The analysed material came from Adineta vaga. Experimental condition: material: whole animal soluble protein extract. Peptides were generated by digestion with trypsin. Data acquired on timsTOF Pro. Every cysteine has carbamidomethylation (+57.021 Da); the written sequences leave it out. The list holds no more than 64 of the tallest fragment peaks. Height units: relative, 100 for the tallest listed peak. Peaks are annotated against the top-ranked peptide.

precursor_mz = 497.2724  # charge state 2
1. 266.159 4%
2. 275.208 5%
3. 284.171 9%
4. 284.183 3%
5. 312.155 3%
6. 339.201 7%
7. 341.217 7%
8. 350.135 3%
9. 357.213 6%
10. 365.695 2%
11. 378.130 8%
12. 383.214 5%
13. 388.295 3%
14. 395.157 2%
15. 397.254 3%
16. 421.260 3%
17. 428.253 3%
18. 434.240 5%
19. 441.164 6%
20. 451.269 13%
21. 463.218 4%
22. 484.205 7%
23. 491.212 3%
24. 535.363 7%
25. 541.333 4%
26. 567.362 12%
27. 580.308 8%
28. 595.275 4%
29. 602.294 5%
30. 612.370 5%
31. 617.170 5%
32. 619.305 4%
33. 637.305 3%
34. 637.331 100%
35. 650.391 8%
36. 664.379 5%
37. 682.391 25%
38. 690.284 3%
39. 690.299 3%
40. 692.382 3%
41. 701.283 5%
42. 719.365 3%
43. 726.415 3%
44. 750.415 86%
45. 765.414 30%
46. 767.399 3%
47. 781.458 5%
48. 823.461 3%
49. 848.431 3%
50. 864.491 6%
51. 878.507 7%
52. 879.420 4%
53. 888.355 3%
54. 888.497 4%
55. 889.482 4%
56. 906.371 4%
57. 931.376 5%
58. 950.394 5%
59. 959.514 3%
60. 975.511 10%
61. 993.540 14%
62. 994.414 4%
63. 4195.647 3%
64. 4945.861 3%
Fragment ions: 451.269 y3+, 580.308 y4+, 637.331 y5+, 750.415 y6+, 878.507 y7+, 357.213 b3+, 434.240 y3-NH3+, 339.201 b3-H2O+, 993.540 p+, 350.135 internal GEY, 428.253 internal KLGE, 463.218 internal LGEY
Possible sequences:
1) DKLGEYIR (prob. 0.99)
Calculated mass: 992.5291 Da
Precursor mass error: +1.2 ppm
Explained intensity: 47%
Bonds covered: 5 of 7
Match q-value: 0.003